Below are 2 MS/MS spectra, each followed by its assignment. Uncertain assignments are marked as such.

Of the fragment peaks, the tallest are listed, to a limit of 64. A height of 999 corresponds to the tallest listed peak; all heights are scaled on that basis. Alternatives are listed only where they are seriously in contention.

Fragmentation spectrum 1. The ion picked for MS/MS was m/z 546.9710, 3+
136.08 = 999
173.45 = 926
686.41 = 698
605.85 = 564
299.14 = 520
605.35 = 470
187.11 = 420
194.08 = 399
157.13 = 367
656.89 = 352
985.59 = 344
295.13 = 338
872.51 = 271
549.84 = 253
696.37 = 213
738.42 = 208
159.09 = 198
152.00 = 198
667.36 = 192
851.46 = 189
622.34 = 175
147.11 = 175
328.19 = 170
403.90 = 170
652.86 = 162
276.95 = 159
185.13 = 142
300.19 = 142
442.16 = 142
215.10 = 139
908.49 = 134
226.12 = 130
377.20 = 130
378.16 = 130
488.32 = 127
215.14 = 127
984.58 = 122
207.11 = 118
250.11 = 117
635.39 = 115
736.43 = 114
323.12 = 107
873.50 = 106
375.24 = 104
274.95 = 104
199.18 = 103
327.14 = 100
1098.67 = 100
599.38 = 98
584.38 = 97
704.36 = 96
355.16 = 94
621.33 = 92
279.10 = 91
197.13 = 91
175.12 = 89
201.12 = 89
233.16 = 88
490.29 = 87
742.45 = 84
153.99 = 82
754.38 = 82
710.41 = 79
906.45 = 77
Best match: YYDVILK[+58.0055]PVITEK
Est. probability: 75%
Also possible: none in contention
Peak annotations:
147.11	y1
377.20	y3
490.29	y4
686.41	y6
872.51	y7
985.59	y8
1098.67	y9
549.84	y9 2+
599.38	y10 2+
656.89	y11 2+
738.42	y12 2+
327.14	b2
442.16	b3
299.14	a2
328.19	internal DVI
378.16	internal YDV
136.08	Y immonium

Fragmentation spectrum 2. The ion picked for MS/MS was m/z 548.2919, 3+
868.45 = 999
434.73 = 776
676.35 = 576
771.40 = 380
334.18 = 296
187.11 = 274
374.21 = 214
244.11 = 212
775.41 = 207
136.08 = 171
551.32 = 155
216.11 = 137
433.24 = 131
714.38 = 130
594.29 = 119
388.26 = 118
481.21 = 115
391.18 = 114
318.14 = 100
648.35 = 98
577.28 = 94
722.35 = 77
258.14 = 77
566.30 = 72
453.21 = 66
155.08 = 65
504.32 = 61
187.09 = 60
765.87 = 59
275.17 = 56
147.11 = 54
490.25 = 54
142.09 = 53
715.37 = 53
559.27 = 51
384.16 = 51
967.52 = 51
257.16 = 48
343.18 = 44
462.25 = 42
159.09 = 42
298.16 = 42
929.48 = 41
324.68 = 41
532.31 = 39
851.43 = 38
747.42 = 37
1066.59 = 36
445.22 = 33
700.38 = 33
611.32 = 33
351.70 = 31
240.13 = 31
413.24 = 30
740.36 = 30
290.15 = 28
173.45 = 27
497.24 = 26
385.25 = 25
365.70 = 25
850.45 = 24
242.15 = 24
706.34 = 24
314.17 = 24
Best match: GWFK[+58.0055]VVPGYYLQK
Est. probability: 75%
Also possible: none in contention
Peak annotations:
147.11	y1
275.17	y2
388.26	y3
551.32	y4
714.38	y5
771.40	y6
868.45	y7
434.73	y7 2+
967.52	y8
1066.59	y9
700.38	y11 2+
244.11	b2
391.18	b3
577.28	b4
676.35	b5
775.41	b6
929.48	b8
257.16	y2-H2O
258.14	y2-NH3
851.43	y7-NH3
559.27	b4-H2O
740.36	b12-NH3 2+
216.11	a2
648.35	a5
747.42	a6
155.08	internal PG
242.15	internal LQ
318.14	internal PGY
334.18	internal FK[+58.0055]
384.16	internal GYY
385.25	internal K[+58.0055]VV
433.24	internal FK[+58.0055]V
481.21	internal PGYY
532.31	internal FK[+58.0055]VV
594.29	internal PGYYL
722.35	internal PGYYLQ
136.08	Y immonium
159.09	W immonium

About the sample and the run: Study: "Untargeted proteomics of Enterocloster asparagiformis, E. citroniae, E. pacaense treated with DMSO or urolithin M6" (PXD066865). Recorded for this sample: material: cell lysate; treatment: vehicle (DMSO); time: 4 h. Proteolytic enzyme: trypsin. The mass spectrometer used for acquisition was Orbitrap Fusion.